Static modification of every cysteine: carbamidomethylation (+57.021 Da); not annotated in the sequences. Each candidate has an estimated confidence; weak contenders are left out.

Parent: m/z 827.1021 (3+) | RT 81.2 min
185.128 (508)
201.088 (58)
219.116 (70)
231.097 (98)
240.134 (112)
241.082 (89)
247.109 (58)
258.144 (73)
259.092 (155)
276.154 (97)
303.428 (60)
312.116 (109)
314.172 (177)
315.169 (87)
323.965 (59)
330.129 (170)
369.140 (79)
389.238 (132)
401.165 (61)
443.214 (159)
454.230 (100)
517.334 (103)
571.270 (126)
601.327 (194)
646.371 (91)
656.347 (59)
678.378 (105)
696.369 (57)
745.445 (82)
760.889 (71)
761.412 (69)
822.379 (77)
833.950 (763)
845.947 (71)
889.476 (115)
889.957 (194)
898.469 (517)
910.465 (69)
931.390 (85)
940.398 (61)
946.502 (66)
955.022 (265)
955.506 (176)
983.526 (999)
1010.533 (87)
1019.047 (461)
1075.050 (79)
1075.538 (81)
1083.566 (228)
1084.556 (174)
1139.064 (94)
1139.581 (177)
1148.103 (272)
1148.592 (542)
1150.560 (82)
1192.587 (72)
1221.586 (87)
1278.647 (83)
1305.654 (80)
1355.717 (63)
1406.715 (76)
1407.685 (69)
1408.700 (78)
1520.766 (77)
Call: AIEEAGIEPVDRPEIDVEKIEK (prob. 99%)
Formula: C108H179N27O39 | Monoisotopic mass: 2478.2853 Da | Explained intensity: 67% | Backbone bonds with an ion: 13 of 21 | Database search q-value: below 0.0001 | Protein's organism: Bacillus atrophaeus | Observed mass: 2478.284 Da
Fragment ions: 185.13: b2 | 201.09: int EA | 231.10: int EE-CO | 241.08: int EE-H2O | 258.14: y2-H2O | 259.09: int EE | 276.15: y2 | 312.12: int EEA-H2O | 314.17: b3 | 330.13: int EEA | 389.24: y3 | 443.21: b4 | 517.33: y4 | 571.27: b6 | 646.37: y5 | 678.38: y11++ | 745.45: y6 | 833.95: y14++ | 889.48: y15-H2O++ | 889.96: y15-NH3++ | 898.47: y15++ | 946.50: y16-NH3++ | 955.02: y16++ | 983.53: y17++ | 1010.53: y18-NH3++ | 1019.05: y18++ | 1075.05: y19-NH3++ | 1083.57: y19++ | 1139.06: y20-H2O++ | 1139.58: y20-NH3++ | 1148.10: y20++

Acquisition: The origin of the sample is Bacillus atrophaeus ATCC 9372. Sample details: strain: ATCC 9372; material: spores; extract: SDS-PAGE single band, trypsin digest. Protease for the digest: trypsin. The experiment used Q Exactive HF as its mass spectrometer.